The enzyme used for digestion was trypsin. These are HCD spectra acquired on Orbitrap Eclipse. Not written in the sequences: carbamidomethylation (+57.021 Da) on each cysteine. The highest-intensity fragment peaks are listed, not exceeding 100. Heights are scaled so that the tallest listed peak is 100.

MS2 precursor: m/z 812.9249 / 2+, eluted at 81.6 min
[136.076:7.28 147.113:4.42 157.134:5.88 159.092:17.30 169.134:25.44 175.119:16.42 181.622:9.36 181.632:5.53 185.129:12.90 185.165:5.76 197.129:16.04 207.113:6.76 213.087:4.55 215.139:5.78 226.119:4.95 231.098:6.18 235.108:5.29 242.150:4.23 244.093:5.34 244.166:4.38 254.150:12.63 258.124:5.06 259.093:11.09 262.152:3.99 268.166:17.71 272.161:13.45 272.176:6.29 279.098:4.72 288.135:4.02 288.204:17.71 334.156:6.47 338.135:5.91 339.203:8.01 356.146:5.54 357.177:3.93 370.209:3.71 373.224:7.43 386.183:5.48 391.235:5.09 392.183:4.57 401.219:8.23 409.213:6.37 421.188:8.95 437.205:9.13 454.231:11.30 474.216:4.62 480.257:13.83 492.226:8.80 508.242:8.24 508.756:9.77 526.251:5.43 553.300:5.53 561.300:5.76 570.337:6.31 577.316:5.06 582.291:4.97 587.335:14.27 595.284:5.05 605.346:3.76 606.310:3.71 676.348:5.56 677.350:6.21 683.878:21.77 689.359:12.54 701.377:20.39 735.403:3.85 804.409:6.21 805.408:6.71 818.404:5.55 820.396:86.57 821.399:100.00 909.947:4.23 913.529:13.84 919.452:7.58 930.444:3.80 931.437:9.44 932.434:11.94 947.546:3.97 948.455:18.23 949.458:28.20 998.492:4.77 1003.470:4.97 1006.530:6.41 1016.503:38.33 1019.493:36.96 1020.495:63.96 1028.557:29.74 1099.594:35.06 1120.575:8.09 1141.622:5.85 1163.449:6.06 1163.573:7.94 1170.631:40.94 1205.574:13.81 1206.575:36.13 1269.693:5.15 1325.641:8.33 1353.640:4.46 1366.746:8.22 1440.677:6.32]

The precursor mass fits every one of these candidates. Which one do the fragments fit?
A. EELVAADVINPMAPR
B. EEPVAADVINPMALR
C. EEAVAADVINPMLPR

Option B. Looking at matched b and y ions, we get 5 for A, 14 for B and 5 for C.

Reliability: high
Peak labels: 175.119 is y(1) | 231.098 is a(2) | 242.150 is internal VAA | 259.093 is b(2) | 268.166 is internal PVA | 288.204 is y(2) | 338.135 is b(3)-H2O | 339.203 is internal PVAA | 356.146 is b(3) | 357.177 is internal VAAD | 437.205 is b(4)-H2O | 454.231 is internal PVAAD | 508.242 is b(5)-H2O | 526.251 is b(5) | 553.300 is internal PVAADV | 587.335 is y(5) | 683.878 is y(13)^2 | 701.377 is y(6) | 804.409 is parent-NH3^2 | 913.529 is y(8) | 1020.495 is b(10)-H2O | 1028.557 is y(9) | 1099.594 is y(10) | 1170.631 is y(11) | 1269.693 is y(12) | 1366.746 is y(13)
Probably co-isolated: LASFWAQPQDAFSR, 2+, precursor 812.40. Ions: 185.129 is b(2) | 262.152 is y(2) | 272.161 is b(3) | 480.257 is y(4) | 595.284 is y(5) | 676.348 is b(6) | 820.396 is y(7) | 948.455 is y(8) | 1019.493 is y(9) | 1205.574 is y(10)